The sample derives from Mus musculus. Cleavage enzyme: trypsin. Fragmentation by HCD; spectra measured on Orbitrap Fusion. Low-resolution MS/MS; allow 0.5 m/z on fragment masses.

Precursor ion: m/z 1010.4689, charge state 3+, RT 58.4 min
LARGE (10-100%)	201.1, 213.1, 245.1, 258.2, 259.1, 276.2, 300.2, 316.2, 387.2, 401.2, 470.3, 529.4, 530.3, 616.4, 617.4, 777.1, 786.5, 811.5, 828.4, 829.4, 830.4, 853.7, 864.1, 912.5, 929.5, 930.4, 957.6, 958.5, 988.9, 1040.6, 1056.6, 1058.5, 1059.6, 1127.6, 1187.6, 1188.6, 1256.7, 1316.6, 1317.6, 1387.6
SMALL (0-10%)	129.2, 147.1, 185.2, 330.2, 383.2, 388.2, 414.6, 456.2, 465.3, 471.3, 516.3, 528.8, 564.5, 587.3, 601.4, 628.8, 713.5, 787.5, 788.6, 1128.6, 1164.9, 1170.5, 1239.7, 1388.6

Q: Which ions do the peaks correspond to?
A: 147.1 y1 +K, 276.2 y2 +E, 529.4 y5 +PGV, 616.4 y6 +S, 828.4 y8 +PD, 929.5 y9 +T, 465.3 y9(2+), 1058.5 y10 +E, 1187.6 y11 +E, 1316.6 y12 +E, 1387.6 y13 +A, 213.1 b2 +VL, 300.2 b3 +S, 387.2 b4 +S, 601.4 b6 +TI, 957.6 b9 +NNQ, 1056.6 b10 +V, 528.8 b10(2+), 1127.6 b11 +A, 564.5 b11(2+), 1256.7 b12 +E, 786.5 b15(2+) +ADE, 129.2 y1-H2O, 258.2 y2-H2O, 1040.6 y10-H2O, 1170.5 y11-NH3, 470.3 b5-H2O, 1239.7 b12-NH3, 185.2 a2, 811.5 b8-H2O or y8-NH3, 530.3 y5 iso1, 617.4 y6 iso1, 930.4 y9 iso1, 958.5 b9 iso1, 1059.6 y10 iso1, 1128.6 b11 iso1, 1188.6 y11 iso1, 1317.6 y12 iso1, 1388.6 y13 iso1

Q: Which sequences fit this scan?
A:
1) VLSSTINNQVAEADEAAEEETPDSPGVEK (90%)

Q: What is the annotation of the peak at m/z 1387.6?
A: m/z 1387.6 is y13: the last 13 residues (AEEETPDSPGVEK), charge 1+.

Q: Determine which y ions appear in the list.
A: y1, y2, y5, y6, y8, y9, y10, y11, y12 and y13.